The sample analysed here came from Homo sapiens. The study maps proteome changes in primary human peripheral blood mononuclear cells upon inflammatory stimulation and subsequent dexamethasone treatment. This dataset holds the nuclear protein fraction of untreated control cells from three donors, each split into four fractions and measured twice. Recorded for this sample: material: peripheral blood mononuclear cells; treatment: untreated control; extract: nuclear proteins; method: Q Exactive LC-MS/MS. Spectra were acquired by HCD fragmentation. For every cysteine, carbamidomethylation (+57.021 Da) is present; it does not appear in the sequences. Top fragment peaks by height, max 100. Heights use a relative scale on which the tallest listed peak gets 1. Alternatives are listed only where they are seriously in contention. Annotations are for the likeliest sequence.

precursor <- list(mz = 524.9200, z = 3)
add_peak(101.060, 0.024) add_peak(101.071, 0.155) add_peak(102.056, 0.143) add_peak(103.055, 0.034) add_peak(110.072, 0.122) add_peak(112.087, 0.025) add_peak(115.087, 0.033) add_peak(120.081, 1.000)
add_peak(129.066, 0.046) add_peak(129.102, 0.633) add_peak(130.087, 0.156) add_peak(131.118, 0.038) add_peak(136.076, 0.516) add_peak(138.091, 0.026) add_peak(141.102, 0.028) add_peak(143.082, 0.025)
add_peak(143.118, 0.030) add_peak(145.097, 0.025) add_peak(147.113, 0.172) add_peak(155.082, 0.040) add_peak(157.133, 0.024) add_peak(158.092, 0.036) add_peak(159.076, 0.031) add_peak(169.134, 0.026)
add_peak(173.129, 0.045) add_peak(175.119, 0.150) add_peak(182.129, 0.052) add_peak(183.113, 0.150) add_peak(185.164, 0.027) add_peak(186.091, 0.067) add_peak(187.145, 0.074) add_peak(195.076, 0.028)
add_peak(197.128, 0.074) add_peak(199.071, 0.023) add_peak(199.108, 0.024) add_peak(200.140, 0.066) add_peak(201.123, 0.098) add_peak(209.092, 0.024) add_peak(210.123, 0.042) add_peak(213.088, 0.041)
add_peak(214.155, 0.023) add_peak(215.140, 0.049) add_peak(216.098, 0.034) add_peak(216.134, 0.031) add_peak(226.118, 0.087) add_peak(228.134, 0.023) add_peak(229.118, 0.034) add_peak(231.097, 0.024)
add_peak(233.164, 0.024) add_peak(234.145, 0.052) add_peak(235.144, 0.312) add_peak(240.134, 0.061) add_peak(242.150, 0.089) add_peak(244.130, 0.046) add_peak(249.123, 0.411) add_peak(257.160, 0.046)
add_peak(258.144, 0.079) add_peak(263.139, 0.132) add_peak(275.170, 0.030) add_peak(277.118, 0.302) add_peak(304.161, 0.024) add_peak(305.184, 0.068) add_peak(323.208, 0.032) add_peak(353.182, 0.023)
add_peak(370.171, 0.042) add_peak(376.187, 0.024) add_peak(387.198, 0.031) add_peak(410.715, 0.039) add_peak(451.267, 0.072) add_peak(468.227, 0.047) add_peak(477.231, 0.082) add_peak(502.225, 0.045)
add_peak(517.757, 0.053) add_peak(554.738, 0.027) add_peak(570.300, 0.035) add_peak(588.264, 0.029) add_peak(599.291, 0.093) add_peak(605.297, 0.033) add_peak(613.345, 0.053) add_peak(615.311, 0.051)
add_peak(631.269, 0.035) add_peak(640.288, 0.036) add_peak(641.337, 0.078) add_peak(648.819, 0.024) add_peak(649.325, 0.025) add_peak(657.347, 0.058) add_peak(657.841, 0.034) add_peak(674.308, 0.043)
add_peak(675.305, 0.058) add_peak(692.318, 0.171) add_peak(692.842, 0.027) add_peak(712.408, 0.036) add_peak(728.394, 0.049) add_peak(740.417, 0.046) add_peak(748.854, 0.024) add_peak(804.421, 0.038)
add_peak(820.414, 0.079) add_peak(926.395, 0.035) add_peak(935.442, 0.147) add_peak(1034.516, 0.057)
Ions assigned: 101.071 -> Q immonium | 102.056 -> E immonium | 120.081 -> F immonium | 129.102 -> y1-H2O | 130.087 -> y1-NH3 | 136.076 -> Y immonium | 147.113 -> y1 | 159.076 -> int. AS | 201.123 -> int. EV-CO | 216.098 -> int. SQ | 216.134 -> y2-H2O | 229.118 -> int. EV | 234.145 -> y2 | 235.144 -> int. VY-CO | 244.130 -> int. DK | 249.123 -> a2 | 263.139 -> int. VY | 277.118 -> b2 | 305.184 -> y3 | 376.187 -> b3 | 410.715 -> y8++ | 468.227 -> y9++ | 477.231 -> y5 | 517.757 -> y10++ | 588.264 -> y6-NH3 | 599.291 -> y11++ | 605.297 -> y6 | 648.819 -> y12++ | 649.325 -> y12++ M+1 | 674.308 -> y7-H2O | 675.305 -> y7-NH3 | 692.318 -> y7 | 820.414 -> y8 | 935.442 -> y9 | 1034.516 -> y10
Sequence: FEVYVDKSQGDASK (strong)
Precursor mass error: -5.4 ppm
Matched intensity: 64%
Bonds covered: 11 of 13
Protein match: Filamin-A (FLNA, P21333)
Organism: Homo sapiens
Residues whose order the peaks leave open: F1-E2, G10-D11